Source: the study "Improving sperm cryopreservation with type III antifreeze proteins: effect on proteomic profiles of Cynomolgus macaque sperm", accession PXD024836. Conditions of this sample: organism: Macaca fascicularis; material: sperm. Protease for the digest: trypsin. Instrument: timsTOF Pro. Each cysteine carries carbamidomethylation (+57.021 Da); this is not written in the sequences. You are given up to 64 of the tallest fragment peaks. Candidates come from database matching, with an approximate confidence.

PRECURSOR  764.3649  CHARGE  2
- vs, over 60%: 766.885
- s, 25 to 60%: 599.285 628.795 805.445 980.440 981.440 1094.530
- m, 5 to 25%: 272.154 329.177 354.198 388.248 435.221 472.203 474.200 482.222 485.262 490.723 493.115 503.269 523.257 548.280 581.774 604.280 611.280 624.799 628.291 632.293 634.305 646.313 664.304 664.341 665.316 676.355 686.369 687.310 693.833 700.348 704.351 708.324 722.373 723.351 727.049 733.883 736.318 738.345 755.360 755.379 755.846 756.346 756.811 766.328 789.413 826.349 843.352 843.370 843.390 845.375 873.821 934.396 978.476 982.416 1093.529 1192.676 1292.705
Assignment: SLAYIHSQGVCHR (confident, 99%)
Modified residues: only the fixed ones | Formula: C65H102N22O19S | Calculated monoisotopic mass: 1526.7412 Da | Cleavages seen: 8 of 12 | Neutral mass: 1526.715 Da | Order taken from the database: S1-L2, G9-V10, C11-R13
Peak assignments: b3 = 272.154, b4 = 435.221, y3 = 472.203, y8^2 = 490.723, y5 = 628.291, y10^2 = 628.795, y11^2 = 664.304, p-H2O^2 = 755.379, p-NH3^2 = 755.846, y6 = 756.346, y7-NH3 = 826.349, y7 = 843.390, y8 = 980.440, y8 M+1 = 981.440, y9 = 1093.529